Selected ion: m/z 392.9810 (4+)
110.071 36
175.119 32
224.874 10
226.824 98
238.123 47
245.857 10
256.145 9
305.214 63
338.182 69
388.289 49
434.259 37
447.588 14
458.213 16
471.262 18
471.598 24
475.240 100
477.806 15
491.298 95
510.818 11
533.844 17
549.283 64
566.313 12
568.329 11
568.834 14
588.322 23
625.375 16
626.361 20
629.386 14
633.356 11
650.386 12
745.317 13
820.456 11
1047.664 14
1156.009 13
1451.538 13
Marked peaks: y1 +R (175.12), y2 +Y (338.18), y3 +H (475.24), y3(2+) (238.12), y4 +I (588.32), y5(2+) +K(tmtpro) (510.82), y6(2+) +D (568.33), b1 +(tmtpro)-E (434.26), b2 +D (549.28), b3(2+) +K(tmtpro) (491.30), y3-NH3 (458.21), imm H (110.07), intact tag (305.21), y6(2+) iso1 (568.83)
Best candidate: (tmtpro)-EDK(tmtpro)IHYR (confident)
Mods: a TMTpro tag on the N-terminus and a TMTpro tag on K3
Molecular formula: C58[13C]14H115N15[15N]4O19
Theoretical neutral mass: 1567.8968 Da
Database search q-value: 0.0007
Order not fixed by the main ion series: none

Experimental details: The peptides come from proteins digested with trypsin. Source instrument: Orbitrap Fusion Lumos.